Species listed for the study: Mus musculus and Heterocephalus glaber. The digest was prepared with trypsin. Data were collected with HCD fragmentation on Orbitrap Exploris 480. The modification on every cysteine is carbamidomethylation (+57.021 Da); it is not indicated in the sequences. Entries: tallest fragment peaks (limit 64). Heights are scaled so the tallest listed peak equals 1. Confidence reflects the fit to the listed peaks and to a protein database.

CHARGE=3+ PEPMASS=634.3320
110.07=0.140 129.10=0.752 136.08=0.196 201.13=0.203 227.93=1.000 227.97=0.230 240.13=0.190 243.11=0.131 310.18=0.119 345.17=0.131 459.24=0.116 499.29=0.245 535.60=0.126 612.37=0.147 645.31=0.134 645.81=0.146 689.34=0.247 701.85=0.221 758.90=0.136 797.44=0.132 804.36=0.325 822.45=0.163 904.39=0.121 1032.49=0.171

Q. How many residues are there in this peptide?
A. The peptide is 17 residues long.

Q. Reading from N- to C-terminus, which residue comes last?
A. Lysine, K.

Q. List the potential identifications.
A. GAEKLLGSLDIDHNQYK (confidence 0.99)

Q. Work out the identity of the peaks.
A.
immonium H	110.07
y1-H2O	129.10
immonium Y	136.08
int. SL	201.13
y2	310.18
y5^2	345.17
y7^2	459.24
b5	499.29
b6	612.37
y11^2	645.31
y5	689.34
y12^2	701.85
y6	804.36
y14^2	822.45
y8	1032.49